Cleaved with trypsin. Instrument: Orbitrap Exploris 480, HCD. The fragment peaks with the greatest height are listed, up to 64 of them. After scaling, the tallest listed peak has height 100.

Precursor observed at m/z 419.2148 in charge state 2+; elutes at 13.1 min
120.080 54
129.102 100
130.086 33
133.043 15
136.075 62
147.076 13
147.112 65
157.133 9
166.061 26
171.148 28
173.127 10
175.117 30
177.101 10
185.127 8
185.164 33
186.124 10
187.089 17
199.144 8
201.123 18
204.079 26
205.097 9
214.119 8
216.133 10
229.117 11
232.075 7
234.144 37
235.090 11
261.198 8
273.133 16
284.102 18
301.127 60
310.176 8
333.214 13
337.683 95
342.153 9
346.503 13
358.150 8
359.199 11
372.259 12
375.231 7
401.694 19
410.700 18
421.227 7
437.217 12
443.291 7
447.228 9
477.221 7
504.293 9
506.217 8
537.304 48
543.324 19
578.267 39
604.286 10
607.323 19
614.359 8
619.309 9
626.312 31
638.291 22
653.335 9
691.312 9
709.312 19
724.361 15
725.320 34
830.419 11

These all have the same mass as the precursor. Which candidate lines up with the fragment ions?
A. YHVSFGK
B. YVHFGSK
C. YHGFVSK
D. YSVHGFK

The answer is C. The matched b and y ions number 5 for A, 5 for B, 9 for C and 3 for D.

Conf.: secure, 99%
Fragment matches: 120.08: F immonium, 129.10: y1-H2O, 130.09: y1-NH3, 136.08: Y immonium, 147.11: y1, 177.10: internal GF-CO, 205.10: internal GF, 216.13: y2-H2O, 234.14: y2, 273.13: a2, 301.13: b2, 333.21: y3, 337.68: y6++, 342.15: internal HGF, 358.15: b3, 410.70: prec-NH3++, 537.30: y5, 604.29: b5, 691.31: b6